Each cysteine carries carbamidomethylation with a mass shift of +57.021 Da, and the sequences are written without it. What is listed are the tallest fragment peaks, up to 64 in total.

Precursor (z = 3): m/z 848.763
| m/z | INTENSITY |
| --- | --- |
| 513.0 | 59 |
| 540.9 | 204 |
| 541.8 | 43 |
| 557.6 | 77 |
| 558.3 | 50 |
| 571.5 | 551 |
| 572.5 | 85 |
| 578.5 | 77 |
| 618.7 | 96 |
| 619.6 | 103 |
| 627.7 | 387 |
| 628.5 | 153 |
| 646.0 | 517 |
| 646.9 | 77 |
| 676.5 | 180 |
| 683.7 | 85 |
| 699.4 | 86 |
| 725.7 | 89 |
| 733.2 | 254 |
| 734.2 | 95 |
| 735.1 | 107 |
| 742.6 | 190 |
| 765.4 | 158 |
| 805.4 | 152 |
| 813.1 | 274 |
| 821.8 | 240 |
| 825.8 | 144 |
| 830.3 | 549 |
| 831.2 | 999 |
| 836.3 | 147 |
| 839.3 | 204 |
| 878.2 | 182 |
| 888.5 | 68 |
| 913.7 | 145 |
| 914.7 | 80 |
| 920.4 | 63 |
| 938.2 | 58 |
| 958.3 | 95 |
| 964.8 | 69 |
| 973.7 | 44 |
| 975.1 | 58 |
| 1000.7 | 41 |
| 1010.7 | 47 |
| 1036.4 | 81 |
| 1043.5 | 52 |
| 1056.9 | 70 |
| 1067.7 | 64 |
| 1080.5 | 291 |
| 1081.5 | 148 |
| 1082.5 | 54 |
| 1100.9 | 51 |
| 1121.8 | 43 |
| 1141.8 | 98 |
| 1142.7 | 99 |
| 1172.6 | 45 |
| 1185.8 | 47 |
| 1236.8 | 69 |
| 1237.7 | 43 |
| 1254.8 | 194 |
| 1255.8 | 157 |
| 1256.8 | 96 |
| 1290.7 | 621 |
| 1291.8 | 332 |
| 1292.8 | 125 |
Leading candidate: SFGLDHSVAQVIPLPFTDSTEQR
Confidence: 90%
Modified residues: none
Chemical formula: C113H174N30O37
Monoisotopic mass: 2543.2656 Da
Matched intensity: 41%
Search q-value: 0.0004
Observed mass: 2543.267 Da
Residues the ladder does not order: S1-V11, P15-F16, T17-E21
Matched peaks:
| m/z | ion |
|---|---|
| 540.9 | y9++ |
| 571.5 | b11++ |
| 627.7 | b12++ |
| 646.0 | y11++ |
| 676.5 | b13++ |
| 733.2 | b14++ |
| 836.3 | y7 |
| 1080.5 | y9 |
| 1081.5 | y9 isotope |
| 1121.8 | b21++ |
| 1141.8 | b11 |
| 1185.8 | b22++ |
| 1254.8 | b12 |
| 1255.8 | b12 isotope |
| 1290.7 | y11 |
| 1291.8 | y11 isotope |

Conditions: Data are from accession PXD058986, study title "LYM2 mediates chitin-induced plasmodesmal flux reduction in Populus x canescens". This one is from Populus tremula x Populus alba. The sample: strain: INRA 717-1B4; material: leaf; extract: chitin bead affinity pull-down, SDS-PAGE gel slice in-gel tryptic digest. Digestion: trypsin. What were the spectra measured on? LTQ Orbitrap Velos. Fragment masses are of low resolution, good to about 0.5 m/z.